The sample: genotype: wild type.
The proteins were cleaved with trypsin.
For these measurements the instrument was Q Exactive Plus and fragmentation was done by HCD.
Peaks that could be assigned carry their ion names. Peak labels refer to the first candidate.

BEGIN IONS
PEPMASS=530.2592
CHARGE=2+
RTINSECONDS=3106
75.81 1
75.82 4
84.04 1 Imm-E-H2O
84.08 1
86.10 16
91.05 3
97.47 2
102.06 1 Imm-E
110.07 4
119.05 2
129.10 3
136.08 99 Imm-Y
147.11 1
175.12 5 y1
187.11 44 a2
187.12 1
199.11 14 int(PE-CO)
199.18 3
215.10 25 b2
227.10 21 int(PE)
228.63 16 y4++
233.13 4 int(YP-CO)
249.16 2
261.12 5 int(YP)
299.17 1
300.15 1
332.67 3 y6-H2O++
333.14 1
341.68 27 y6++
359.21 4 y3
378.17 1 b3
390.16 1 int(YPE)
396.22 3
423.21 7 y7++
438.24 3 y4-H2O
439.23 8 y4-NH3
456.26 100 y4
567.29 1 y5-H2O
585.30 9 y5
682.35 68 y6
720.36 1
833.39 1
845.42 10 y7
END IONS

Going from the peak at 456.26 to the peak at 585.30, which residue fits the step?
The match is glutamate (E): gap 129.04, residue mass 129.04.

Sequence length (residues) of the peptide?
Residue count: 9.

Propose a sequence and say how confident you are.
DVYPEPPSR (confident)